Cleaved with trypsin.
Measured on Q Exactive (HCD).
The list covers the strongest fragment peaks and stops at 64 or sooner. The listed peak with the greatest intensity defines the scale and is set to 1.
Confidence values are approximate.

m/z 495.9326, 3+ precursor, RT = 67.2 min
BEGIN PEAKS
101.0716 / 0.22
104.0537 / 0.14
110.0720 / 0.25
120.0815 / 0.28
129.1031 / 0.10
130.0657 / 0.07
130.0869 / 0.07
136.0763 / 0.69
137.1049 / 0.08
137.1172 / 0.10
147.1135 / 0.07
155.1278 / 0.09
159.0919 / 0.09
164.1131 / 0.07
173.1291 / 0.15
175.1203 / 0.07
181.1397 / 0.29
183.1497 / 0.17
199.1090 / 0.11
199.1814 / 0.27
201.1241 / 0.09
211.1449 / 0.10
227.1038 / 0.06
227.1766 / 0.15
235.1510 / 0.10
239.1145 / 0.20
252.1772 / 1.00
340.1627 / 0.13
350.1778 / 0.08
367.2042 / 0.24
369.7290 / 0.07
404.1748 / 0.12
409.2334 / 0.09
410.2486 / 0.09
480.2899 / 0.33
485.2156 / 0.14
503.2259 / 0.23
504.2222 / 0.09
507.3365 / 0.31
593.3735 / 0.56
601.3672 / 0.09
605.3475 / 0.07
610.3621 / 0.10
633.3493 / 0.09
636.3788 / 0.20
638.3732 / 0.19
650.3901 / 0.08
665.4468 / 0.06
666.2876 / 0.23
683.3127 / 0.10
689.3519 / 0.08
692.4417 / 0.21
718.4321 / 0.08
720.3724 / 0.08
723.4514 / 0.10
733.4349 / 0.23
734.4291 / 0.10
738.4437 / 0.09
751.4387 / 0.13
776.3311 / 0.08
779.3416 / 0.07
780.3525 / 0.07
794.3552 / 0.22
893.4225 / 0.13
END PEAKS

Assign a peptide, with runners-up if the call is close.
1. THTYYQVLIDAR[Label:13C(6)] (prob. 99%)

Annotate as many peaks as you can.
Imm-Q: 101.07
Imm-H: 110.07
Imm-Y: 136.08
y1-17: 164.11
y1: 181.14
LI-28 internal: 199.18
LI internal: 227.18
y2-17: 235.15
b2: 239.11
y2: 252.18
b3: 340.16
y3-17: 350.18
y3: 367.20
y4: 480.29
b4-18: 485.22
b4: 503.23
y5: 593.37
b5: 666.29
y6: 692.44
b6: 794.36
b7: 893.42

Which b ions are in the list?
b2, b3, b4, b5, b6 and b7.

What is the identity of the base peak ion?
The m/z 252.1772 peak is y2, meaning the last 2 residues (AR), charge 1+.

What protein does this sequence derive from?
Polymerase delta-interacting protein 2 (POLDIP2, Q9Y2S7), residues 130 to 141.